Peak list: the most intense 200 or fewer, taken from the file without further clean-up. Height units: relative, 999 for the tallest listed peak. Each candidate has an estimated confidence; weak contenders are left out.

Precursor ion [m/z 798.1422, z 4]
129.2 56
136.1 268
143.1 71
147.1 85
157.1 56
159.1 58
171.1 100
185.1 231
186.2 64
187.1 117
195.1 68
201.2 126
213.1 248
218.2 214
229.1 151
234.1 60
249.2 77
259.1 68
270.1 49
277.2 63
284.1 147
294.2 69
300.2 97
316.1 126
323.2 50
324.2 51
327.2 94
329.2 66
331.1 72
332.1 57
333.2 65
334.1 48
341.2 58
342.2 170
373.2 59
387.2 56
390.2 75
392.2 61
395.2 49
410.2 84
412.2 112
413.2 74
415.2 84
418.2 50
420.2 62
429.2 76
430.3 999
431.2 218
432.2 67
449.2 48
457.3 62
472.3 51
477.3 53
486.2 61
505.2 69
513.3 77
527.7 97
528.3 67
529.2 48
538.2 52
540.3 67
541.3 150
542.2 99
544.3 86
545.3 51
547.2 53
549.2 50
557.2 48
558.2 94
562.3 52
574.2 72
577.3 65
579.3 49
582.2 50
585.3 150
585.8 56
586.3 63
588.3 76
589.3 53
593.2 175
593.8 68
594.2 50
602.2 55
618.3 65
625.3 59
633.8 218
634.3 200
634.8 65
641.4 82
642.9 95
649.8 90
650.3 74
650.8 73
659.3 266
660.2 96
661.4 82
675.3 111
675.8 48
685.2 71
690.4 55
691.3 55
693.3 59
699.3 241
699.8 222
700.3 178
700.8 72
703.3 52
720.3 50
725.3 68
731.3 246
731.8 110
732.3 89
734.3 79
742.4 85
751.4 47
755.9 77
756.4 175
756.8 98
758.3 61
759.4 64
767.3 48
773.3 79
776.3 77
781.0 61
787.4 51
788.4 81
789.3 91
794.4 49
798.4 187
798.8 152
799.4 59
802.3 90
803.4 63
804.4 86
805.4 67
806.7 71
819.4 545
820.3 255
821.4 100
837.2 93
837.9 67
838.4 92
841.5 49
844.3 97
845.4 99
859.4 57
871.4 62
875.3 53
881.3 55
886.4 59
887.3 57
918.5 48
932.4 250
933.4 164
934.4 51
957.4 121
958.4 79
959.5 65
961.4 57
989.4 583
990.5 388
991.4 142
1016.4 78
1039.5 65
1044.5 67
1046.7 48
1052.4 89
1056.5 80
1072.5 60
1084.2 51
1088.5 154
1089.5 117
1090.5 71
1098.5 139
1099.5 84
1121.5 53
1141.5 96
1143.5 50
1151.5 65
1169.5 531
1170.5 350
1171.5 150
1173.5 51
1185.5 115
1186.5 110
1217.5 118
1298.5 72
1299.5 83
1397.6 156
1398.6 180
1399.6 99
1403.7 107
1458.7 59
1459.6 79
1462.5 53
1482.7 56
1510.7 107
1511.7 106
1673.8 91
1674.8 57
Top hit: IVIGEGERDEAPMLYIGEEVGIC[Carbamidomethyl]TQPDAK (confident)
PTMs: carbamidomethylation on C23; Formula: C137H221N35O48S2; Precursor mass error: +0.9 ppm; Matched intensity: 42%; Bond coverage: 19 of 28; From protein: D-fructose 1,6-bisphosphatase class 2/sedoheptulose 1,7-bisphosphatase (Tery_0948, Q117I5); Position in protein: 53-81; Order taken from the database: I1-V2, I3-E10, G17-E18
Annotated peaks:
136.1,immonium Y
147.1,y1
185.1,a2
201.2,y2-NH3
213.1,b2
218.2,y2
316.1,y3-NH3
333.2,y3
410.2,y7²⁺
412.2,y4-H2O
430.3,y4
431.2,y4 13C
540.3,y5-H2O
558.2,y5
585.3,b11²⁺
633.8,b12²⁺
641.4,y6-H2O
659.3,y6
660.2,y6 13C
699.3,b13²⁺
756.4,b14²⁺
802.3,y7-NH3
819.4,y7
820.3,y7 13C
932.4,y8
933.4,y8 13C
989.4,y9
990.5,y9 13C
1088.5,y10
1089.5,y10 13C
1098.5,b10
1099.5,b10 13C
1141.5,a11
1151.5,b11-H2O
1169.5,b11
1170.5,b11 13C
1217.5,y11
1397.6,b13
1403.7,y13
1510.7,b14
1511.7,b14 13C
1673.8,b15
1674.8,b15 13C

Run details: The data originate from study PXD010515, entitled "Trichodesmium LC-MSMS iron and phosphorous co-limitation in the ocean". Origin (species): Trichodesmium erythraeum IMS101. Recorded for this sample: strain: IMS101. The enzyme used for digestion was trypsin. For these measurements the instrument was Orbitrap Fusion. Fragment tolerance: 0.5 m/z.